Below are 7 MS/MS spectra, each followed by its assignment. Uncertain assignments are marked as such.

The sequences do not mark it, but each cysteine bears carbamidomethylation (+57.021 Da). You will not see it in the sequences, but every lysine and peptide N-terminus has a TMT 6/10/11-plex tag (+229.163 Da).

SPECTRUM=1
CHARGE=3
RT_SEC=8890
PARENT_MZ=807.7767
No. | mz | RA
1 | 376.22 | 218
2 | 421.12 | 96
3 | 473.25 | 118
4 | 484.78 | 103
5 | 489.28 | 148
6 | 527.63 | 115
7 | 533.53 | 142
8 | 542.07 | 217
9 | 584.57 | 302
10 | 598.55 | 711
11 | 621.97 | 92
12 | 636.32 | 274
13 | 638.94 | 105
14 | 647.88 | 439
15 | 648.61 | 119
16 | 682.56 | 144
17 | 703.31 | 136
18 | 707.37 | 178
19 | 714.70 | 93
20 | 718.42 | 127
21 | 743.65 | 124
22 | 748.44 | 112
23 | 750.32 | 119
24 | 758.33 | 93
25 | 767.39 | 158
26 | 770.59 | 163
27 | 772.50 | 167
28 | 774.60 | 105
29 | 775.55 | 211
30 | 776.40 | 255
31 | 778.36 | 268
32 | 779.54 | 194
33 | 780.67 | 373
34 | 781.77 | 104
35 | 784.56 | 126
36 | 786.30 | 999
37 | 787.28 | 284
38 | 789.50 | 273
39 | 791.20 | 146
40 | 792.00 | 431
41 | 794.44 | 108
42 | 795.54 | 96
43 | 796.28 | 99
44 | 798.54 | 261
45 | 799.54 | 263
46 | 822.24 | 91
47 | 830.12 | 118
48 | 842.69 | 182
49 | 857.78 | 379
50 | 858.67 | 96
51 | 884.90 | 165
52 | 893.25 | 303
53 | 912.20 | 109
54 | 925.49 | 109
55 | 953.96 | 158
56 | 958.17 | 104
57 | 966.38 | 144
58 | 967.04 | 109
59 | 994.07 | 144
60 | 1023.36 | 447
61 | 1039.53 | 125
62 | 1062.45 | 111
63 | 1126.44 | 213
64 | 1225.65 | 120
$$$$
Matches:
#1 GAMLTHQNIVSNM[Oxidation]AAFLK with an M+1 precursor - 0.99
Modifications: oxidation on M13
Molecular formula: C101[13C]8H180N26[15N]2O29S2
Residues whose order the peaks leave open: G1-T5, H6-Q7, N8-I9
Interpreted peaks: 376.22: y1 +K | 489.28: y2 +L | 636.32: y3 +F | 707.37: y4 +A | 778.36: y5 +A | 925.49: y6 +M[Oxidation] | 1039.53: y7 +N | 1126.44: y8 +S | 1225.65: y9 +V | 703.31: b5 | 484.78: b7^2 +HQ | 598.55: b9^2 +NI | 647.88: b10^2 +V | 748.44: b12^2 +SN | 857.78: b14^2 +M[Oxidation]A | 893.25: b15^2 +A | 1023.36: b17^2 +FL | 966.38: b16^2 or y15^2

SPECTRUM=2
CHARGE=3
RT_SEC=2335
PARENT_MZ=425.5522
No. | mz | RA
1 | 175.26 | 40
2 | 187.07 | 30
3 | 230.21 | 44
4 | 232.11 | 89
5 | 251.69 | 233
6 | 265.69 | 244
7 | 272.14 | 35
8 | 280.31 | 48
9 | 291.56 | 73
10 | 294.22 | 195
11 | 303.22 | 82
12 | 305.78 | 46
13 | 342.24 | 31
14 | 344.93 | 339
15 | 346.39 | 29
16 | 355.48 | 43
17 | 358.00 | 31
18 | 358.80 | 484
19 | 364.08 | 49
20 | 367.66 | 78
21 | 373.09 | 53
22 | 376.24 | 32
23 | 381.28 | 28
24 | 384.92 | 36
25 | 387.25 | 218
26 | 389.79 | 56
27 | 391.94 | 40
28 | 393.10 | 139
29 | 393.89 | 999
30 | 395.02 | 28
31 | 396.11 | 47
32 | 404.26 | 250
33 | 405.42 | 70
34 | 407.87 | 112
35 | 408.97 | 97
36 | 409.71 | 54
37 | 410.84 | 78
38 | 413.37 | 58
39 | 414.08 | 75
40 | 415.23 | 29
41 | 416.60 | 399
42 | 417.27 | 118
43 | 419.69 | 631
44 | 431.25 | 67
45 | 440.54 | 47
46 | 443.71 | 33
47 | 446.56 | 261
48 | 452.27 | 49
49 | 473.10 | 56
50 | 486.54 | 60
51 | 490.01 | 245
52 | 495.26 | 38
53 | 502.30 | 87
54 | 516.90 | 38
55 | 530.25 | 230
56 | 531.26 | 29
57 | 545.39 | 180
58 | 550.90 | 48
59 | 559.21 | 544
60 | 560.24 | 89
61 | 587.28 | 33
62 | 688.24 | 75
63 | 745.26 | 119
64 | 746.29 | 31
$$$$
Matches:
#1 YHGEGAQQR - 0.99
Modifications: only the fixed ones
Molecular formula: C51[13C]4H84N17[15N]O17
Residues whose order the peaks leave open: Q8-R9
Interpreted peaks: 303.22: y2 +QR | 431.25: y3 +Q | 251.69: y4^2 +A | 688.24: y6 +EG | 344.93: y6^2 | 745.26: y7 +G | 393.10: b1 +Y | 530.25: b2 +H | 265.69: b2^2 | 587.28: b3 +G | 294.22: b3^2 | 358.80: b4^2 +E | 387.25: b5^2 +G | 502.30: y4 or a2 | 559.21: y5 or a3 | 419.69: precursor-H2O^3 | 531.26: b2 iso1 | 746.29: y7 iso1

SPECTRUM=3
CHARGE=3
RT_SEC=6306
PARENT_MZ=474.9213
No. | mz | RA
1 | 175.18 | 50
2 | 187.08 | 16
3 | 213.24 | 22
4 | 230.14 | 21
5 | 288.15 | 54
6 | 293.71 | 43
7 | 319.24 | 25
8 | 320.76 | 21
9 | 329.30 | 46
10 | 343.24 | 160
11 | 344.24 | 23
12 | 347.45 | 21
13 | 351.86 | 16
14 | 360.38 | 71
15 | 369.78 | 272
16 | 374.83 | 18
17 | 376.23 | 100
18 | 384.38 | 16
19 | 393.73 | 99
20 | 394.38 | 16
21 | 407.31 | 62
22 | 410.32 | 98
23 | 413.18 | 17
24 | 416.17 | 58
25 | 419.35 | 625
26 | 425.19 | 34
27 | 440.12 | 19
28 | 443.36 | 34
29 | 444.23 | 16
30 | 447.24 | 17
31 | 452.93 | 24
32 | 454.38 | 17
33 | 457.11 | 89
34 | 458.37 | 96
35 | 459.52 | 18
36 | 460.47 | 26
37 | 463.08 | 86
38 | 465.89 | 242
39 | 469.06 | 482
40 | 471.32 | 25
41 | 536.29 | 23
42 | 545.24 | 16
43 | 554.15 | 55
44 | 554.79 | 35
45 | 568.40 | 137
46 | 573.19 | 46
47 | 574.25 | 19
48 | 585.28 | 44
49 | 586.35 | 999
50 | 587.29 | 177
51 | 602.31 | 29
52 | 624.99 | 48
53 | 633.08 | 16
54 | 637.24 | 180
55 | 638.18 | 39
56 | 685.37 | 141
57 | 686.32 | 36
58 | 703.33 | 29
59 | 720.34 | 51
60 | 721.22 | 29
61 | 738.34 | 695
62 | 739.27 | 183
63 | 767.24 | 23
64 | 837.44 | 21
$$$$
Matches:
#1 LQDVTDD[Dehydrated]HIR - 0.45
#2 LQDVTD[Dehydrated]DHIR - 0.40
Too few site-determining ions to place the modification firmly.
Interpreted peaks for the first candidate: 175.18: y1 +R | 288.15: y2 +I | 425.19: y3 +H | 637.24: y5 +DD[Dehydrated] | 319.24: y5^2 | 738.34: y6 +T | 369.78: y6^2 | 837.44: y7 +V | 419.35: y7^2 | 343.24: b1 +L | 471.32: b2 +Q | 586.35: b3 +D | 685.37: b4 +V | 393.73: b5^2 +T | 624.99: b9^2 | 720.34: y6-H2O | 410.32: y7-H2O^2 | 443.36: a2 | 568.40: b8^2 or b3-H2O | 469.06: precursor-H2O^3 | 587.29: b3 iso1 | 638.18: y5 iso1 | 686.32: b4 iso1 | 721.22: y6-H2O iso1 | 739.27: y6 iso1

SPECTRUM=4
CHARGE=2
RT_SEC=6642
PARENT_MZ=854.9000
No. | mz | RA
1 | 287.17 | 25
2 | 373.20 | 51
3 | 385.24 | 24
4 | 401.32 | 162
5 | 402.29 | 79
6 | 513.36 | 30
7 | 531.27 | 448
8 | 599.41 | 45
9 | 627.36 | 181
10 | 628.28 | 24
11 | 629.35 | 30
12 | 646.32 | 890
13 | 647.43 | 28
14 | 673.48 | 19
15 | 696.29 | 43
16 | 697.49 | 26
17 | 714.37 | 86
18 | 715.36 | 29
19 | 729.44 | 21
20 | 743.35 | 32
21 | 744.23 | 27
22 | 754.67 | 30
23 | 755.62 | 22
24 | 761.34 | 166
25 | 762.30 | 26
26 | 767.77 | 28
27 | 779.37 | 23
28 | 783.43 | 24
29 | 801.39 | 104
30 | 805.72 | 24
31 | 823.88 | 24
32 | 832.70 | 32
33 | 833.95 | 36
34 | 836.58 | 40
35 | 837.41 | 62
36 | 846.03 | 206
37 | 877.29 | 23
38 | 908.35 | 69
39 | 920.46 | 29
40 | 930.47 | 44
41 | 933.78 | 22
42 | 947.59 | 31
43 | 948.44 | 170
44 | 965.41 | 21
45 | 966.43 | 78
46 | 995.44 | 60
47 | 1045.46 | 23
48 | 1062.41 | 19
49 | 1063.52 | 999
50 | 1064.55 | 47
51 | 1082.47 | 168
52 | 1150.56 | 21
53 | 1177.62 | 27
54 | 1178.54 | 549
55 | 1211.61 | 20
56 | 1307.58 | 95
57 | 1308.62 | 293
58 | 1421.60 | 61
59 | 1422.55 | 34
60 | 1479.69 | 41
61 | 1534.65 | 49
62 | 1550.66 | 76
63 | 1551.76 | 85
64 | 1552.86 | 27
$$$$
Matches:
#1 GNPESSFN[Deamidated]DENLR - 0.99
Modifications: deamidation on N8
Molecular formula: C68[13C]4H110N19[15N]O28
Residues whose order the peaks leave open: none
Interpreted peaks: 402.29: y3 +NLR | 531.27: y4 +E | 646.32: y5 +D | 761.34: y6 +N[Deamidated] | 908.35: y7 +F | 995.44: y8 +S | 1082.47: y9 +S | 1211.61: y10 +E | 1308.62: y11 +P | 287.17: b1 +G | 401.32: b2 +N | 627.36: b4 +PE | 714.37: b5 +S | 801.39: b6 +S | 948.44: b7 +F | 1063.52: b8 +N[Deamidated] | 1178.54: b9 +D | 1307.58: b10 +E | 1421.60: b11 +N | 1534.65: b12 +L | 385.24: y3-NH3 | 513.36: y4-H2O | 629.35: y5-NH3 | 743.35: y6-H2O | 696.29: b5-H2O | 783.43: b6-H2O | 930.47: b7-H2O | 1045.46: b8-H2O | 373.20: a2 | 599.41: a4 | 920.46: a7 | 1150.56: a9 | 846.03: precursor-H2O^2 | 647.43: y5 iso1 | 715.36: b5 iso1 | 762.30: y6 iso1

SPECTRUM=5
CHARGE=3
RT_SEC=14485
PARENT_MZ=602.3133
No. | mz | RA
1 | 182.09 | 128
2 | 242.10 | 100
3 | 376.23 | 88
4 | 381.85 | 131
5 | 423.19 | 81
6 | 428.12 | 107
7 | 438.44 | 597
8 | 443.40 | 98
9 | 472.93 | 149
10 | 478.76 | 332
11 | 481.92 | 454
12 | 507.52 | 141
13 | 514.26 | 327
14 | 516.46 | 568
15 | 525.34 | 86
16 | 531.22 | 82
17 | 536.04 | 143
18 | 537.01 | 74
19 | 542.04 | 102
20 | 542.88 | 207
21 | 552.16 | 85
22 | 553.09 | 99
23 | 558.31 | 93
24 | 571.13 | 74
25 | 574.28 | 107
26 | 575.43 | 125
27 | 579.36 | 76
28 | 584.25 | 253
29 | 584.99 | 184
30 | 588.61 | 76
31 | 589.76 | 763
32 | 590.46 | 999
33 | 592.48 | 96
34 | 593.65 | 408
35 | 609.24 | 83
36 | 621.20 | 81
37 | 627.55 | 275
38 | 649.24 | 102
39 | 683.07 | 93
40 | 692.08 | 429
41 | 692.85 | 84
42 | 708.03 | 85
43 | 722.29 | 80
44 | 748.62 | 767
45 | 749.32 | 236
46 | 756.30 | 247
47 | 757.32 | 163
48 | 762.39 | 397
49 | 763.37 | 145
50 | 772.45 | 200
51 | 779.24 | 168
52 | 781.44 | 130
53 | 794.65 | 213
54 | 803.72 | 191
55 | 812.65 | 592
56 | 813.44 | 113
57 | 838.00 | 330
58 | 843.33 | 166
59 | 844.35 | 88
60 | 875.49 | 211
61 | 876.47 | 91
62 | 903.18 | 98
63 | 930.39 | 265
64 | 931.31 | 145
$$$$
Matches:
#1 AYGAGLLSSFGELQY - 0.90
Modifications: only the fixed ones
Molecular formula: C81[13C]4H126N17[15N]O25
Residues whose order the peaks leave open: A1-G5
Interpreted peaks: 182.09: y1 +Y | 423.19: y3 +LQ | 552.16: y4 +E | 609.24: y5 +G | 756.30: y6 +F | 843.33: y7 +S | 930.39: y8 +S | 649.24: b5 | 762.39: b6 +L | 875.49: b7 +L | 438.44: b7^2 | 481.92: b8^2 +S | 525.34: b9^2 +S | 627.55: b11^2 +FG | 692.08: b12^2 +E | 748.62: b13^2 +L | 812.65: b14^2 +Q | 574.28: b4-H2O | 472.93: b8-H2O^2 | 516.46: b9-H2O^2 | 589.76: b10-H2O^2 | 763.37: b6 iso1 | 844.35: y7 iso1 | 876.47: b7 iso1 | 931.31: y8 iso1

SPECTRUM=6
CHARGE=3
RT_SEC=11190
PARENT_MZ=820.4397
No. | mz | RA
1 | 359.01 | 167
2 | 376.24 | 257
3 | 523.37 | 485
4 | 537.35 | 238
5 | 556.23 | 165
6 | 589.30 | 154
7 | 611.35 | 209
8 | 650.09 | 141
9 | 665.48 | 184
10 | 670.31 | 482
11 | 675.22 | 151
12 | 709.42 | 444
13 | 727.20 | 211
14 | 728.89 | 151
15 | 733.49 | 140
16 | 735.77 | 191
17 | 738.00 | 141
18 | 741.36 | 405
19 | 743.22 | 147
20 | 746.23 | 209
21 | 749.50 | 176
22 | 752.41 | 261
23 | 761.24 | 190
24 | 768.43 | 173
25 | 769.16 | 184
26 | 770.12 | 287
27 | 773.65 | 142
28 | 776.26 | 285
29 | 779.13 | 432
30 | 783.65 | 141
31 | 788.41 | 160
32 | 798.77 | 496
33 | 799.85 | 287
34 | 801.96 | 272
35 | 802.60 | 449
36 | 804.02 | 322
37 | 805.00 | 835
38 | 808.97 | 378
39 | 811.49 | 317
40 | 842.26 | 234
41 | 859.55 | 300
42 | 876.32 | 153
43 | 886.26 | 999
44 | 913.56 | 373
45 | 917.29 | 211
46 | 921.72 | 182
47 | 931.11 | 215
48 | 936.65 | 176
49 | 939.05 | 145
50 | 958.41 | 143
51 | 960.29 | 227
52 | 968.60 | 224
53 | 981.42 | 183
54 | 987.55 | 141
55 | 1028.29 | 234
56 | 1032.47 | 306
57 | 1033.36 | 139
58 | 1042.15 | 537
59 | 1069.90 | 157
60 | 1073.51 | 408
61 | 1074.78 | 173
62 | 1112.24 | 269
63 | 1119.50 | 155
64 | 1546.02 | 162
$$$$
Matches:
#1 FLVQAEGVQQSEATAM[Oxidation]FK with an M+1 precursor - 0.99
Modifications: oxidation on M16
Molecular formula: C104[13C]8H178N24[15N]2O33S
Residues whose order the peaks leave open: F1-V3, Q4-A5, S11-E12
Interpreted peaks: 376.24: y1 +K | 523.37: y2 +F | 670.31: y3 +M[Oxidation] | 741.36: y4 +A | 842.26: y5 +T | 913.56: y6 +A | 743.22: y11^2 | 589.30: b3 +FLV | 788.41: b5 +QA | 917.29: b6 +E | 1073.51: b8 +GV | 665.48: b10^2 +QQ | 773.65: b12^2 +SE | 808.97: b13^2 +A | 859.55: b14^2 +T | 968.60: b16^2 +AM[Oxidation] | 886.26: b15-H2O^2

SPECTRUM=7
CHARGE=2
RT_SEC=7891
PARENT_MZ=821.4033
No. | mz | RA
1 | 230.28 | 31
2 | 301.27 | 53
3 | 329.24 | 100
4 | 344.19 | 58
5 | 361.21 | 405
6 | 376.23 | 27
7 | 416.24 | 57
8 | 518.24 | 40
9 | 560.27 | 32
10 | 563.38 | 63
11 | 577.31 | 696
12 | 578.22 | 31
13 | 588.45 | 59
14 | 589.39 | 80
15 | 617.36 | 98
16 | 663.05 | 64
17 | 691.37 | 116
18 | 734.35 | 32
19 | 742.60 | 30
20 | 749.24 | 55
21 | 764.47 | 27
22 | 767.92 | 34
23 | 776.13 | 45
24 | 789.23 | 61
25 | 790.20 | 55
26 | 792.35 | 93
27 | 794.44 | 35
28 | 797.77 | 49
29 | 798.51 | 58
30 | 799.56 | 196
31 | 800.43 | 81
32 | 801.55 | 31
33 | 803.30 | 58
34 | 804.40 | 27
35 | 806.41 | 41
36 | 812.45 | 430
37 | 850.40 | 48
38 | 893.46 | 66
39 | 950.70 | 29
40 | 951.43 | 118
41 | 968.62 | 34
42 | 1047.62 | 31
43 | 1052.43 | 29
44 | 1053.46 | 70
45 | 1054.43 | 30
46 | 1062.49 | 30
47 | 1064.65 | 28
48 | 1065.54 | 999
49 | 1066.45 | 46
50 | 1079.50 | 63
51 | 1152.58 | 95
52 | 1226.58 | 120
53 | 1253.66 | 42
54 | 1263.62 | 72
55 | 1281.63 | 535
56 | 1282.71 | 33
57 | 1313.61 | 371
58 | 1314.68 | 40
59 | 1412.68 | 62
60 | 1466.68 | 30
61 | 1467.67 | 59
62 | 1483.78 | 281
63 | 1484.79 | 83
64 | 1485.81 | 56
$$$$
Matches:
#1 VSFQTTGDSEWR - 0.99
Modifications: only the fixed ones
Molecular formula: C69[13C]4H109N18[15N]O24
Residues whose order the peaks leave open: G7-D8
Interpreted peaks: 361.21: y2 +WR | 577.31: y4 +SE | 749.24: y6 +GD | 850.40: y7 +T | 951.43: y8 +T | 1079.50: y9 +Q | 1226.58: y10 +F | 1313.61: y11 +S | 329.24: b1 +V | 416.24: b2 +S | 563.38: b3 +F | 691.37: b4 +Q | 792.35: b5 +T | 893.46: b6 +T | 1065.54: b8 +GD | 1152.58: b9 +S | 1281.63: b10 +E | 1467.67: b11 +W | 344.19: y2-NH3 | 560.27: y4-NH3 | 1062.49: y9-NH3 | 1047.62: b8-H2O | 1263.62: b10-H2O | 301.27: a1 | 764.47: a5 | 1253.66: a10 | 812.45: precursor-H2O^2 | 578.22: y4 iso1 | 1066.45: b8 iso1 | 1282.71: b10 iso1 | 1314.68: y11 iso1

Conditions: Taxon: Rattus norvegicus. The sample: strain: Han Wistar (RjHan:WI); time: 12 weeks on diet; diet: CDAA and CSAA animals mixed in one TMT plex. Digestion enzyme: trypsin. The instrument in this experiment was Orbitrap Fusion Lumos; ions were fragmented by CID. Fragments were measured at unit resolution, so match them within 0.5 m/z.